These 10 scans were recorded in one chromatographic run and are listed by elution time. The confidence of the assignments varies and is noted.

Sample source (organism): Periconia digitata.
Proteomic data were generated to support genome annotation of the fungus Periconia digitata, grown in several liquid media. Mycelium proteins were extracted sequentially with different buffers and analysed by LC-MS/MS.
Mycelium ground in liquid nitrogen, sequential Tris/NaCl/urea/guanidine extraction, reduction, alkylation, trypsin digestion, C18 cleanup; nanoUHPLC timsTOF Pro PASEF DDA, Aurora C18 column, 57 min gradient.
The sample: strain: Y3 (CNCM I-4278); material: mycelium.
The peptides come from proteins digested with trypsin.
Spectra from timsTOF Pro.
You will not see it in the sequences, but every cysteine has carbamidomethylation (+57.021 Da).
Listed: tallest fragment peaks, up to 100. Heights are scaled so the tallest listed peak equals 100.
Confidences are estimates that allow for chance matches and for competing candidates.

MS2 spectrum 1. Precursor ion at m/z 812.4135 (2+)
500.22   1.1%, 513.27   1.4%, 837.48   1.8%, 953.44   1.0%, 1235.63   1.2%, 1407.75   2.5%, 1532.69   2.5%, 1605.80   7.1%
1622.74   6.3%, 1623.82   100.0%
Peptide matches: {"ESPVTSDAPVKPSPGR": "40%"}
Annotation: 837.48: y8, 1407.75: y14, 1623.82: p

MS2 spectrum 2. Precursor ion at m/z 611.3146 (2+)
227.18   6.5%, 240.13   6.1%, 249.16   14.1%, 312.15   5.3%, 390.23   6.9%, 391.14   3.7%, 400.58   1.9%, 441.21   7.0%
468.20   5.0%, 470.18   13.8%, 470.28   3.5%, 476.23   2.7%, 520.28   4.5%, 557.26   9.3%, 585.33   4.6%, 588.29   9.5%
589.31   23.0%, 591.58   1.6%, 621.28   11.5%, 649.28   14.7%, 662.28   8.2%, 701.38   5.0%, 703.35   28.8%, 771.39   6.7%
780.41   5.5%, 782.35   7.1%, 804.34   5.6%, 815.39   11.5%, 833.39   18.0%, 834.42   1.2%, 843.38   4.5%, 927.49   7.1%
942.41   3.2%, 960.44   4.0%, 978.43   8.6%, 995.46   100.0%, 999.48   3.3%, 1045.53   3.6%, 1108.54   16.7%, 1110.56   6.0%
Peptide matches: {"LLYENLEAEK": "99%"}
Annotation: 227.18: b2, 390.23: b3, 476.23: y4, 589.31: y5, 703.35: y6, 815.39: y7-NH3, 978.43: y8-NH3, 995.46: y8, 1108.54: y9

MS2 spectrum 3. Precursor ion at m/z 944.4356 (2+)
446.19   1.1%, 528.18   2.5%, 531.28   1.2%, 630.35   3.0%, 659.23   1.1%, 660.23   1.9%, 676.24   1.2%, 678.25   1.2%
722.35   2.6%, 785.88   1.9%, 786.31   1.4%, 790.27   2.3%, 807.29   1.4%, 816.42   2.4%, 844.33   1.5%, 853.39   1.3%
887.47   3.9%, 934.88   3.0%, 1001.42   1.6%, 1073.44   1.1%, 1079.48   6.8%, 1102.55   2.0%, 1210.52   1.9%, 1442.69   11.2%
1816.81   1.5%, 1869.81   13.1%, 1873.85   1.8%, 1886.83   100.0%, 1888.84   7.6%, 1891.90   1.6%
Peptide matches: {"STEQPENSQAWVENIR": "90%"}
Annotation: 446.19: b4, 531.28: y4, 630.35: y5, 785.88: y13(2+), 786.31: b7, 816.42: y6, 887.47: y7, 1001.42: b9, 1102.55: y9, 1442.69: y12

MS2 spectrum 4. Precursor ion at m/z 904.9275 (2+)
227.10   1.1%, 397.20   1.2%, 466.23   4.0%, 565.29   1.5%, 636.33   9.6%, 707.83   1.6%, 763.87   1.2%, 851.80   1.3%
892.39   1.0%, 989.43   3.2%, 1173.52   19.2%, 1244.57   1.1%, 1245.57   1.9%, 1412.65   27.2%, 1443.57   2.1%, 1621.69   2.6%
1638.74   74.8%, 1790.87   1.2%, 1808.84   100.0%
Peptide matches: {"AVPEPAAPSPPPMDMSSK": "90%"}
Annotation: 227.10: PE internal, 397.20: b4, 466.23: PEPAA internal, 565.29: b6, 636.33: b7, 892.39: y8, 989.43: y9, 1173.52: y11, 1244.57: y12, 1412.65: y14, 1638.74: y16, 1808.84: p

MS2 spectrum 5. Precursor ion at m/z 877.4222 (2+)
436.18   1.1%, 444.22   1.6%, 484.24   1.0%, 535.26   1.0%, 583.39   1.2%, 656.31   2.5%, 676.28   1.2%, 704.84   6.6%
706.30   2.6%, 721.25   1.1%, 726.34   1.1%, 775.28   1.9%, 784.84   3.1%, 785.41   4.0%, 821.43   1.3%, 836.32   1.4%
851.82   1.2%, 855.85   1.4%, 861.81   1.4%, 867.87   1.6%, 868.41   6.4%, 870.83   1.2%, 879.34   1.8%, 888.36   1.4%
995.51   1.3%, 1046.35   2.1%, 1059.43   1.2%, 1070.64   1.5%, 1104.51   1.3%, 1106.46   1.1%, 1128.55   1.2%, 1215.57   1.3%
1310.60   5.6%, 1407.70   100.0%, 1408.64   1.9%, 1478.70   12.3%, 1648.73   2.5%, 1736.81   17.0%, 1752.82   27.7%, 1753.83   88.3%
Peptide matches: {"QFAPPPDDTPELAEAR": "35%"}
Annotation: 444.22: b4, 785.41: y7, 868.41: p-H2O(2+), 1310.60: y12, 1478.70: y14, 1753.83: p

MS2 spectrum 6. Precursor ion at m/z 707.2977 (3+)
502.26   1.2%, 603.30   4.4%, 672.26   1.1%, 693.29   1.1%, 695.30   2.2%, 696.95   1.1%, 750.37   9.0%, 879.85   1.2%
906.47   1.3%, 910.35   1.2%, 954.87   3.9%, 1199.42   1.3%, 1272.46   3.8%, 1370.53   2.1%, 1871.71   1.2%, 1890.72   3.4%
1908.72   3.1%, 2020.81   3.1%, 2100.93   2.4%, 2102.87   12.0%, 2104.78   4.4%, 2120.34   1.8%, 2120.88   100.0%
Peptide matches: {"VLNTNWDGSSSGVFTNSPGK plus an iron(III) ion in place of three protons (+52.911 Da), site not determined": "40%"}
Annotation: 502.26: y5, 603.30: y6, 750.37: y7, 906.47: y9, 1370.53: b13, 1890.72: y18-NH3, 2020.81: y19

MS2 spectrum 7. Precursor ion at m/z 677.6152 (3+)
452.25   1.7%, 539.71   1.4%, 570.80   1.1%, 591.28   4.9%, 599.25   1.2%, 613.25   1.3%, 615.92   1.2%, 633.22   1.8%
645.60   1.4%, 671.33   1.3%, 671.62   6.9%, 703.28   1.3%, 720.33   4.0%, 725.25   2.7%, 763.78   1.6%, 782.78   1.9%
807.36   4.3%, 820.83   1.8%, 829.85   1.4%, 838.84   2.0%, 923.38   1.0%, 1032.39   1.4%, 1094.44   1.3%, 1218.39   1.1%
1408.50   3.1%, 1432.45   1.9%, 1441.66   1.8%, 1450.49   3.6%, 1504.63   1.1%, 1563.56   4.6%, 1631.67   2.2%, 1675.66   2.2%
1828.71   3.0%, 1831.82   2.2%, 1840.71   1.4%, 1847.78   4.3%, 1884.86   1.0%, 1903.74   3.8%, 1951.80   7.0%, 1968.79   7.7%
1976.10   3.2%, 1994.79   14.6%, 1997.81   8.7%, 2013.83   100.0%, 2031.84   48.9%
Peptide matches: {"QGGLILADGTNMSEGMAQGK with an iron(III) ion in place of three protons (+52.911 Da) (unlocalised)": "40%"}
Annotation: 452.25: b5-NH3, 591.28: y6, 615.92: y18(3+), 671.62: p-H2O(3+), 720.33: y7, 725.25: y14(2+), 807.36: y8, 923.38: y18(2+), 1432.45: y14-NH3, 1675.66: y16, 1828.71: y18-NH3

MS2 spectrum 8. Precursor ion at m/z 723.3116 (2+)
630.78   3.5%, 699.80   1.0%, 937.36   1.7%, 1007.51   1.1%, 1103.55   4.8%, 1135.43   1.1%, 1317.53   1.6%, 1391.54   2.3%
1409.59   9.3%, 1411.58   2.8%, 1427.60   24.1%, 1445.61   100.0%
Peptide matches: unassigned

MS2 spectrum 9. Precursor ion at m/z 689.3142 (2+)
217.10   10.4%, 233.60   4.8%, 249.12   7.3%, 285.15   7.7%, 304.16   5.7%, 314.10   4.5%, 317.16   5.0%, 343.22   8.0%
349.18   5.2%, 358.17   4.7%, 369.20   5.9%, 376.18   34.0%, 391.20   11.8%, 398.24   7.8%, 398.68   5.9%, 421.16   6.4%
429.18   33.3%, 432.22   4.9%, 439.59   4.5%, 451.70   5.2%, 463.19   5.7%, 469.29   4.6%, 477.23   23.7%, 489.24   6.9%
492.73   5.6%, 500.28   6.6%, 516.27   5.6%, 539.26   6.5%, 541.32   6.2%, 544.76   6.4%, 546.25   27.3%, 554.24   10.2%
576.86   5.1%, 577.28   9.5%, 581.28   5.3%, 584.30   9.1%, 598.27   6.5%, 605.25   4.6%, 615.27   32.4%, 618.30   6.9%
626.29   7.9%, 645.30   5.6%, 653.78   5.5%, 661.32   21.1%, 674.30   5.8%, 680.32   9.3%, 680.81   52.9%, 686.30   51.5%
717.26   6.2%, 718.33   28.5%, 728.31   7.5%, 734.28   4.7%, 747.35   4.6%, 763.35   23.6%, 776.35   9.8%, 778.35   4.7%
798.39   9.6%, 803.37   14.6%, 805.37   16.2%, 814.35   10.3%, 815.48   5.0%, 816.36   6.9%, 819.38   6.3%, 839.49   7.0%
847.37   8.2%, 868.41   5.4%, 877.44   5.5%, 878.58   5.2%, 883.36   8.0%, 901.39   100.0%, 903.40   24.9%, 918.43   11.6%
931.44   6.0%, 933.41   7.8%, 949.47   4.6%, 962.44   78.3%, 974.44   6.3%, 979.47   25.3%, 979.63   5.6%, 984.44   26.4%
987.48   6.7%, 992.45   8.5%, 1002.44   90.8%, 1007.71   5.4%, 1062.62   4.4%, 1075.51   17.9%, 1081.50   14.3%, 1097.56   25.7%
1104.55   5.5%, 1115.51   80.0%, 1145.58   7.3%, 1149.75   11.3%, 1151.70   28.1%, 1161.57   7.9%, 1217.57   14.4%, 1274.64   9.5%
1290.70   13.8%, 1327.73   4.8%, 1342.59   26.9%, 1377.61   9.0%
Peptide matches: {"DFLTSQAWCLH": "99%"}
Annotation: 358.17: b3-H2O, 376.18: b3, 429.18: y3, 477.23: b4, 492.73: y8-H2O(2+), 546.25: b5-H2O, 615.27: y4, 674.30: b6-H2O, 686.30: y5, 763.35: b7, 814.35: y6, 901.39: y7, 984.44: y8-H2O, 1002.44: y8, 1115.51: y9, 1377.61: p

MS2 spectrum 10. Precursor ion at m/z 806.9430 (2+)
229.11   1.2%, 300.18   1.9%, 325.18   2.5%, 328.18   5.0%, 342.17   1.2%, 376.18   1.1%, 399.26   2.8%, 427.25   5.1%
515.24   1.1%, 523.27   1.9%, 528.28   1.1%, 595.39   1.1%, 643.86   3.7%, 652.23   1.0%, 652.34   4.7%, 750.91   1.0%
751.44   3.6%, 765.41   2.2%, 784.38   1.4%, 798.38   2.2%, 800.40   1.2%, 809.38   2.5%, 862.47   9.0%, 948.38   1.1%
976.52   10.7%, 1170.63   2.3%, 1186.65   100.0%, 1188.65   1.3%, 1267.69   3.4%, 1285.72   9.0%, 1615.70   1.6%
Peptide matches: {"LDVVPLNPIYLSNR": "90%"}
Annotation: 325.18: PLN internal, 328.18: b3, 399.26: a4, 427.25: b4, 652.34: y5, 751.44: b7, 765.41: y6, 862.47: y7, 976.52: y8, 1186.65: y10, 1285.72: y11